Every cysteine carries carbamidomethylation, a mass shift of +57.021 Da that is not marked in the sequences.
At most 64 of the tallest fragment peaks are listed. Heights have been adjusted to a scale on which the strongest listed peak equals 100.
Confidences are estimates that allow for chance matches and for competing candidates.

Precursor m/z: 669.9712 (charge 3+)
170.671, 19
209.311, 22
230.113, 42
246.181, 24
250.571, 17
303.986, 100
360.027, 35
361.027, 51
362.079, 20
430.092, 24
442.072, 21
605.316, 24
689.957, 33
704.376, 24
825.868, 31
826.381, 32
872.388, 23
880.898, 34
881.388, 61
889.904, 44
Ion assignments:
  246.18 y2 +VK
  605.32 y5 +ETE
  704.38 y6 +V
  825.87 y14++
  889.90 y15++ +Q
  230.11 b2 +TQ
  880.90 y15-H2O++
  881.39 y15-NH3++
Rank 1: TQQNDTEKDDEVETEVK
Certainty: 90%
PTMs: none; Cleavages seen: 5 of 16; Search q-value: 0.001; Protein: Uncharacterized protein ccdc136b isoform X1 (ccdc136b, A0A8M2BBU7); Location: 302-318; Residues whose order the peaks leave open: T1-Q2, N4-E11, E13-E15, V16-K17

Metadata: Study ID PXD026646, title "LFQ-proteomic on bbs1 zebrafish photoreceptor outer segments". The sample was sourced from Danio rerio. Sample conditions: material: photoreceptor outer segments (retina); genotype: bbs1 knockout; time: adult, 5 months; extract: sucrose gradient enriched outer segments. The protein sample was treated with trypsin for digestion. The instrument in this experiment was Q Exactive HF; ions were fragmented by HCD.